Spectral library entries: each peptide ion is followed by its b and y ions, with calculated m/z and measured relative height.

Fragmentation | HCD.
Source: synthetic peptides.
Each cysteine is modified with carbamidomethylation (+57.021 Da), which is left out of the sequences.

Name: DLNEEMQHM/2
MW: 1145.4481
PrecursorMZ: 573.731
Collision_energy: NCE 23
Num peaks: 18
150.058 5 y1
229.118 71 b2
287.117 25 y2
343.161 29 b3
402.654 1 y6²⁺
415.176 18 y3
459.676 79 y7²⁺
472.204 21 b4
499.206 5 b8²⁺
516.218 8 y8²⁺
546.216 50 y4
601.246 12 b5
675.259 59 y5
732.287 3 b6
804.302 48 y6
860.345 2 b7
918.344 100 y7
997.404 2 b8

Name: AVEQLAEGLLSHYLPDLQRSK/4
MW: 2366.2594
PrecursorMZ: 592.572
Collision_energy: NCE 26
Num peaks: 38
147.113 1 y1
171.113 95 b2
300.155 17 b3
316.198 22 y5²⁺
390.246 2 y3
419.563 1 y10³⁺
422.238 30 y7²⁺
428.214 13 b4
448.574 4 y11³⁺
478.780 7 y8²⁺
486.268 8 y12³⁺
518.305 5 y4
523.963 3 y13³⁺
541.298 15 b5
542.970 37 y14³⁺
560.311 4 y9²⁺
585.984 36 y15³⁺
609.664 100 y16³⁺
612.335 3 b6
628.841 10 y10²⁺
631.389 7 y5
647.358 73 y17³⁺
672.357 26 y11²⁺
690.044 20 y18³⁺
728.899 33 y12²⁺
733.059 44 y19³⁺
741.378 3 b7
746.416 4 y6
766.081 3 y20³⁺
785.441 10 y13²⁺
798.399 2 b8
813.952 72 y14²⁺
843.468 42 y7
878.473 55 y15²⁺
913.992 56 y16²⁺
956.552 5 y8
970.534 41 y17²⁺
1119.616 3 y9

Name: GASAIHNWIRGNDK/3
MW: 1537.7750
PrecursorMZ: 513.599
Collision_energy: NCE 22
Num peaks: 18
129.066 12 b2
147.113 7 y1
216.098 9 b3
287.135 10 b4
351.698 1 y6²⁺
400.219 6 b5
444.738 2 y7²⁺
501.759 17 y8²⁺
537.278 5 b6
570.289 74 y9²⁺
589.305 2 y5
626.831 51 y10²⁺
639.329 2 b12²⁺
662.349 29 y11²⁺
696.842 27 b13²⁺
705.865 100 y12²⁺
888.469 1 y7
1002.512 1 y8

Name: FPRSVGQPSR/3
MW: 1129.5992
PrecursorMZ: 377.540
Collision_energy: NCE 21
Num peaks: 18
175.119 4 y1
180.106 22 y3²⁺
244.634 1 b4²⁺
245.128 1 b2
262.151 4 y2
294.169 3 b5²⁺
322.679 3 b6²⁺
359.204 100 y3
386.709 18 b7²⁺
435.235 2 b8²⁺
443.746 8 y8²⁺
487.262 3 y4
488.262 2 b4
492.273 59 y9²⁺
544.284 6 y5
587.330 8 b5
644.352 18 b6
772.410 12 b7

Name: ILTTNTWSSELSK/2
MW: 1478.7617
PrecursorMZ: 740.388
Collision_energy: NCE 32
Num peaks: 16
147.113 13 y1
227.175 69 b2
234.145 24 y2
328.223 14 b3
347.229 16 y3
476.271 8 y4
543.314 2 b5
563.304 20 y5
644.361 3 b6
650.336 59 y6
836.415 51 y7
937.463 37 y8
1051.505 42 y9
1152.553 47 y10
1253.601 100 y11
1366.685 9 y12

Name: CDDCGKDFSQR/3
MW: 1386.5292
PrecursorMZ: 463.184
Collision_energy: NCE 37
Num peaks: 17
175.119 35 y1
276.065 17 b2
303.178 17 y2
390.210 56 y3
390.704 9 y6²⁺
391.092 15 b3
419.214 11 y7²⁺
426.137 2 b7²⁺
499.230 37 y8²⁺
537.278 81 y4
556.743 13 y9²⁺
608.144 1 b5
614.257 11 y10²⁺
652.305 100 y5
780.400 13 y6
837.421 31 y7
997.452 4 y8

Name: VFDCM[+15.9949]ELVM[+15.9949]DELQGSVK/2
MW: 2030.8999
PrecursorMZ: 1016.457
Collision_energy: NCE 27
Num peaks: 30
147.113 16 y1
246.181 13 y2
247.144 13 b2
333.213 11 y3
362.171 14 b3
390.235 58 y4
518.293 37 y5
522.202 10 b4
631.377 24 y6
669.237 11 b5
682.342 2 y12²⁺
755.860 5 y13²⁺
760.420 18 y7
798.280 25 b6
835.875 18 y14²⁺
875.447 36 y8
893.389 11 y15²⁺
911.364 32 b7
966.923 6 y16²⁺
1010.432 21 b8
1022.482 100 y9
1121.551 85 y10
1157.468 5 b9
1234.635 39 y11
1272.495 3 b10
1363.677 28 y12
1401.537 5 b11
1510.713 9 y13
1514.621 4 b12
1785.770 7 y15

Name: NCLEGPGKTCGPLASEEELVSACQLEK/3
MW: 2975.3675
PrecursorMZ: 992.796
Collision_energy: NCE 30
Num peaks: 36
147.113 7 y1
275.081 63 b2
276.155 6 y2
388.165 33 b3
389.239 9 y3
517.208 20 b4
517.298 7 y4
574.229 7 b5
587.753 1 b11²⁺
636.279 1 b12²⁺
677.329 24 y5
692.821 4 b13²⁺
728.340 8 b14²⁺
748.366 27 y6
771.856 4 b15²⁺
835.398 100 y7
856.398 2 b8
900.898 7 b17²⁺
934.466 58 y8
957.446 9 b9
965.419 12 b18²⁺
1021.962 5 b19²⁺
1047.550 25 y9
1071.496 2 b20²⁺
1117.476 5 b10
1174.498 9 b11
1176.593 15 y10
1202.080 5 y22²⁺
1230.591 15 y23²⁺
1295.112 5 y24²⁺
1305.635 14 y11
1384.635 6 b13
1434.678 7 y12
1455.672 6 b14
1521.710 14 y13
1592.747 5 y14

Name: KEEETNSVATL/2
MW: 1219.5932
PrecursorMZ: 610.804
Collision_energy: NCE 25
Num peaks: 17
132.102 15 y1
233.150 82 y2
258.145 1 b2
304.187 16 y3
387.187 2 b3
409.680 10 b7²⁺
459.214 12 b8²⁺
494.733 28 b9²⁺
516.230 5 b4
545.257 39 b10²⁺
617.278 4 b5
705.378 1 y7
731.321 6 b6
818.353 23 b7
917.421 64 b8
988.458 100 b9
1089.506 20 b10